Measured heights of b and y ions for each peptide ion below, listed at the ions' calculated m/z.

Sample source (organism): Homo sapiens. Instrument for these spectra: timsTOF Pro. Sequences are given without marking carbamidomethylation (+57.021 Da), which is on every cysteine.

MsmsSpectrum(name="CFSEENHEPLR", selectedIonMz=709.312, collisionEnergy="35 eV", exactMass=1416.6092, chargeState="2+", data=[(308.106, 1.000, "b(2)"), (385.256, 0.304, "y(3)"), (395.138, 0.592, "b(3)"), (514.298, 0.466, "y(4)"), (524.181, 0.288, "b(4)"), (651.357, 0.471, "y(5)"), (653.224, 0.173, "b(5)"), (765.400, 0.487, "y(6)"), (894.443, 0.440, "y(7)"), (904.325, 0.319, "b(7)"), (1023.485, 0.450, "y(8)"), (1033.368, 0.435, "b(8)"), (1110.517, 0.487, "y(9)")])

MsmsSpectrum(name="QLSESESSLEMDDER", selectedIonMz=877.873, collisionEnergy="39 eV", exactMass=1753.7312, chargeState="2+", data=[(304.162, 1.000, "y(2)"), (329.182, 0.972, "b(3)"), (458.225, 0.722, "b(4)"), (534.215, 0.657, "y(4)"), (545.257, 0.509, "b(5)"), (665.256, 0.806, "y(5)"), (674.299, 0.722, "b(6)"), (794.299, 0.648, "y(6)"), (848.363, 0.380, "b(8)"), (907.383, 0.963, "y(7)"), (994.415, 0.750, "y(8)"), (1081.447, 0.796, "y(9)"), (1210.489, 0.657, "y(10)"), (1297.521, 0.528, "y(11)"), (1513.596, 0.194, "y(13)")])

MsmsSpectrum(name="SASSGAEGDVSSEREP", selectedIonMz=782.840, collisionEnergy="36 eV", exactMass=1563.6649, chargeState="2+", data=[(390.162, 0.261, "b(5)"), (461.199, 0.502, "b(6)"), (530.257, 0.270, "y(4)"), (590.242, 0.389, "b(7)"), (617.289, 0.725, "y(5)"), (647.263, 0.446, "b(8)"), (704.321, 0.308, "y(6)"), (762.290, 0.365, "b(9)"), (803.389, 0.251, "y(7)"), (861.358, 0.223, "b(10)"), (918.416, 0.460, "y(8)"), (948.391, 0.280, "b(11)"), (975.438, 1.000, "y(9)"), (1104.480, 0.327, "y(10)"), (1175.517, 0.502, "y(11)"), (1232.539, 0.289, "y(12)"), (1319.571, 0.242, "y(13)"), (1320.566, 0.493, "b(14)")])

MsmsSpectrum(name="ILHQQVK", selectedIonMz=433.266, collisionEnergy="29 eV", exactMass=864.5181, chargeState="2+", data=[(364.234, 0.909, "b(3)"), (374.240, 0.735, "y(3)"), (492.293, 0.477, "b(4)"), (502.298, 0.614, "y(4)"), (620.352, 0.432, "b(5)"), (639.357, 1.000, "y(5)"), (719.420, 0.364, "b(6)"), (752.441, 0.477, "y(6)")])

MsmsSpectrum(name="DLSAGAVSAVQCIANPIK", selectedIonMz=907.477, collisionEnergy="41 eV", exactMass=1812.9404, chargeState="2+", data=[(357.250, 0.645, "y(3)"), (444.209, 1.000, "b(5)"), (471.293, 0.444, "y(4)"), (515.246, 0.564, "b(6)"), (542.330, 0.557, "y(5)"), (614.314, 0.693, "b(7)"), (701.346, 0.613, "b(8)"), (772.384, 0.436, "b(9)"), (815.444, 0.831, "y(7)"), (943.503, 0.500, "y(8)"), (1042.571, 0.597, "y(9)"), (1113.609, 0.492, "y(10)"), (1200.641, 0.298, "y(11)"), (1299.709, 0.653, "y(12)"), (1343.662, 0.411, "b(14)"), (1370.746, 0.073, "y(13)"), (1427.767, 0.073, "y(14)"), (1585.837, 0.242, "y(16)")])

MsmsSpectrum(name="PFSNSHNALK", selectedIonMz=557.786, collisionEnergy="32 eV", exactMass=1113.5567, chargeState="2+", data=[(245.128, 0.478, "b(2)"), (331.234, 0.331, "y(3)"), (332.160, 0.457, "b(3)"), (445.277, 0.464, "y(4)"), (446.203, 0.273, "b(4)"), (533.235, 0.430, "b(5)"), (582.336, 0.365, "y(5)"), (669.368, 0.522, "y(6)"), (670.294, 0.331, "b(6)"), (783.411, 0.215, "y(7)"), (784.337, 0.160, "b(7)"), (855.374, 0.621, "b(8)"), (870.443, 0.474, "y(8)"), (968.458, 0.085, "b(9)"), (1017.511, 1.000, "y(9)")])

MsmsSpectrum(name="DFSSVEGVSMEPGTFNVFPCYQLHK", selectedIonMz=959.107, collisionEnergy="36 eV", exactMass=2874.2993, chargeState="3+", data=[(437.167, 0.335, "b(4)"), (536.235, 0.478, "b(5)"), (665.278, 0.330, "b(6)"), (821.368, 0.522, "b(8)"), (854.419, 0.396, "y(14)²⁺"), (945.461, 0.302, "y(7)"), (984.461, 0.517, "y(16)²⁺"), (1027.977, 0.511, "y(17)²⁺"), (1092.530, 0.214, "y(8)"), (1170.543, 1.000, "y(20)²⁺"), (1263.593, 0.269, "y(22)²⁺"), (1307.109, 0.879, "y(23)²⁺")])

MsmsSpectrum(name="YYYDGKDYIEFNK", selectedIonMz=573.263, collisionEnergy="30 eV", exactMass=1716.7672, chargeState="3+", data=[(261.156, 0.277, "y(2)"), (327.134, 0.277, "b(2)"), (408.224, 0.404, "y(3)"), (537.267, 0.268, "y(4)"), (557.282, 0.459, "y(9)²⁺"), (614.796, 0.532, "y(10)²⁺"), (650.351, 0.238, "y(5)"), (696.328, 1.000, "y(11)²⁺"), (777.859, 0.281, "y(12)²⁺"), (790.341, 0.208, "b(6)"), (813.414, 0.332, "y(6)"), (905.368, 0.213, "b(7)"), (928.441, 0.204, "y(7)"), (1056.536, 0.417, "y(8)"), (1068.431, 0.230, "b(8)"), (1113.557, 0.230, "y(9)"), (1228.584, 0.106, "y(10)")])

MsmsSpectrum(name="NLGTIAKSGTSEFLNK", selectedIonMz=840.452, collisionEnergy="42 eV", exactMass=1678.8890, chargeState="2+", data=[(261.156, 0.524, "y(2)"), (374.240, 0.497, "y(3)"), (499.287, 0.590, "b(5)"), (570.325, 0.568, "b(6)"), (650.351, 0.399, "y(5)"), (698.420, 0.678, "b(7)"), (737.383, 0.049, "y(6)"), (895.452, 0.295, "y(8)"), (982.484, 1.000, "y(9)"), (1110.579, 0.372, "y(10)"), (1181.616, 0.120, "y(11)"), (1306.664, 0.175, "b(13)"), (1419.748, 0.235, "b(14)")])

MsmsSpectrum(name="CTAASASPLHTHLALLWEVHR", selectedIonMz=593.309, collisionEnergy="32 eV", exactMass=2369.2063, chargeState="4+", data=[(262.086, 0.327, "b(2)"), (312.178, 0.304, "y(2)"), (333.123, 0.327, "b(3)"), (411.246, 0.927, "y(3)"), (420.230, 0.435, "y(6)²⁺"), (491.192, 0.292, "b(5)"), (540.289, 1.000, "y(4)"), (549.256, 0.261, "b(11)²⁺"), (562.229, 0.565, "b(6)"), (617.785, 0.138, "b(12)²⁺"), (674.327, 0.469, "b(13)²⁺"), (687.886, 0.512, "y(11)²⁺"), (709.846, 0.519, "b(14)²⁺"), (726.368, 0.592, "y(5)"), (756.415, 0.335, "y(12)²⁺"), (766.388, 0.173, "b(15)²⁺"), (839.452, 0.558, "y(6)"), (861.484, 0.523, "y(14)²⁺"), (905.000, 0.319, "y(15)²⁺"), (940.518, 0.269, "y(16)²⁺"), (952.536, 0.200, "y(7)"), (984.034, 0.581, "y(17)²⁺"), (1019.553, 0.281, "y(18)²⁺"), (1023.573, 0.235, "y(8)"), (1097.504, 0.477, "b(11)"), (1136.657, 0.177, "y(9)"), (1273.716, 0.227, "y(10)"), (1511.823, 0.177, "y(12)")])

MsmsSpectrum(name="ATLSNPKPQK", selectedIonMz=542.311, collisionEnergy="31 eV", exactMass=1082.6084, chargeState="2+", data=[(372.224, 1.000, "y(3)"), (500.319, 0.610, "y(4)"), (597.372, 0.318, "y(5)"), (711.415, 0.580, "y(6)"), (712.399, 0.123, "b(7)"), (798.447, 0.539, "y(7)"), (911.531, 0.046, "y(8)"), (937.510, 0.605, "b(9)"), (1012.579, 0.446, "y(9)")])

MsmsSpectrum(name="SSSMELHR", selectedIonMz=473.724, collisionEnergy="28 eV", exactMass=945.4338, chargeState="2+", data=[(312.178, 0.760, "y(2)"), (425.262, 0.698, "y(3)"), (554.305, 0.628, "y(4)"), (685.345, 0.690, "y(5)"), (772.377, 1.000, "y(6)"), (859.409, 0.364, "y(7)")])

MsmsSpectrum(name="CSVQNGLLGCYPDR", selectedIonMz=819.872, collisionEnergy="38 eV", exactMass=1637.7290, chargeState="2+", data=[(248.070, 0.270, "b(2)"), (347.138, 0.560, "b(3)"), (387.199, 0.681, "y(3)"), (475.197, 0.383, "b(4)"), (550.262, 0.241, "y(4)"), (710.293, 0.309, "y(5)"), (767.314, 1.000, "y(6)"), (880.398, 0.213, "y(7)"), (929.451, 0.035, "b(9)"), (993.482, 0.323, "y(8)"), (1050.504, 0.163, "y(9)")])

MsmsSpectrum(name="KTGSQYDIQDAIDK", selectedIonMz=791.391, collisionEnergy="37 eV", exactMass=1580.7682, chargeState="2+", data=[(375.224, 1.000, "y(3)"), (446.261, 0.479, "y(4)"), (502.262, 0.583, "b(5)"), (665.325, 0.479, "b(6)"), (780.352, 0.635, "b(7)"), (802.430, 0.646, "y(7)"), (1021.495, 0.646, "b(9)"), (1080.521, 0.802, "y(9)"), (1136.522, 0.573, "b(10)"), (1208.579, 0.656, "y(10)"), (1352.633, 0.615, "y(12)")])